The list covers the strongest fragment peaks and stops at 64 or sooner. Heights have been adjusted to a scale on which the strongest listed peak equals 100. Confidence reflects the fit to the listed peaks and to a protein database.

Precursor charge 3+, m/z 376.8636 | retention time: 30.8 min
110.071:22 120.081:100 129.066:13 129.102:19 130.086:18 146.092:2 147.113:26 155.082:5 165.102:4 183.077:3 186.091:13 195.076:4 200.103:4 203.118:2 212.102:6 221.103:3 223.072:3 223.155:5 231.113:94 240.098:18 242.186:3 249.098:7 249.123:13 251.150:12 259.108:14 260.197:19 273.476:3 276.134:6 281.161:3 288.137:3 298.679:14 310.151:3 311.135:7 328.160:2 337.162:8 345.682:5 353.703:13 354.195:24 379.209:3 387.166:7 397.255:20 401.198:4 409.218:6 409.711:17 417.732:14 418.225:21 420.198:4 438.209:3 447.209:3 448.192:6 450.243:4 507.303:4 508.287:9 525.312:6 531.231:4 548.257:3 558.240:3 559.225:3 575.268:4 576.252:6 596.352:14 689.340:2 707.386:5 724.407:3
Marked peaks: H immonium 110.071 | F immonium 120.081 | y1-H2O+ 129.102 | y1-NH3+ 130.086 | y1+ 147.113 | internal QA 200.103 | internal HL-CO 223.155 | y2-H2O+ 242.186 | a2+ 249.123 | internal HL 251.150 | b2-H2O+ 259.108 | y2+ 260.197 | internal FQ 276.134 | y5++ 298.679 | internal QQA 328.160 | internal AQH 337.162 | y6-NH3++ 354.195 | internal QHL 379.209 | b3-H2O+ 387.166 | y3+ 397.255 | y7-NH3++ 418.225 | internal AQHL 450.243 | y4-H2O+ 507.303 | y4-NH3+ 508.287 | y4+ 525.312 | y5+ 596.352 | y6-NH3+ 707.386 | y6+ 724.407
Suggested sequence: EFQQAQHLK, 0.99
Modifications: none
Chemical formula: C50H77N15O15
Theoretical neutral mass: 1127.5724 Da
Mass error: -3.0 ppm
Intensity explained: 58%
Precursor neutral mass: 1127.569 Da
Order not fixed by the main ion series: E1-Q3

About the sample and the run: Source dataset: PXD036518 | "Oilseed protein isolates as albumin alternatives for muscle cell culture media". The sample: organism: Brassica napus; material: rapeseed protein isolate; extract: alkaline extraction, acid precipitation, soluble at pH 7.2, ultrafiltration 3 kDa. Digested with trypsin. How were the spectra acquired? On Orbitrap Exploris 480, using HCD.